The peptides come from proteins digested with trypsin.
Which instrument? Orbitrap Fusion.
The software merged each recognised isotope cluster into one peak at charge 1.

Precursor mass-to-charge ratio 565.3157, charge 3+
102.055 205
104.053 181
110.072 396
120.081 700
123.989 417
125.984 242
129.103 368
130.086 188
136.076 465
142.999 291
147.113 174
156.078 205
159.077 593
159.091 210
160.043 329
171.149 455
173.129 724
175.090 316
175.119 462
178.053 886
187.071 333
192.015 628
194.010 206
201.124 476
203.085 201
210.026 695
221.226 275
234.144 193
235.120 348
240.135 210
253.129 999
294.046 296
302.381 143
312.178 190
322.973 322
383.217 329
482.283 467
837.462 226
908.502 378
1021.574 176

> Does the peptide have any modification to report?
None to report.

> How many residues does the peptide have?
16 residues long.

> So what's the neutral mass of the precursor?
The expression (m/z − 1.00728) × 3 evaluates to 1692.925 Da.

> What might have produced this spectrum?
ISGLNSTLAQNIVAHR
Probability: 0.99
Close rivals: none

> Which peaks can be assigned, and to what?
110.07 immonium H
173.13 a2
175.12 y1
201.12 b2
240.14 b3-18
312.18 y2
383.22 y3
482.28 y4
837.46 y7
908.50 y8
1021.57 y9

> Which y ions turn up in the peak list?
y1, y2, y3, y4, y7, y8 and y9.

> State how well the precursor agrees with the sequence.
The calculated m/z equals 565.3163; accordingly, the error equals -1.1 ppm.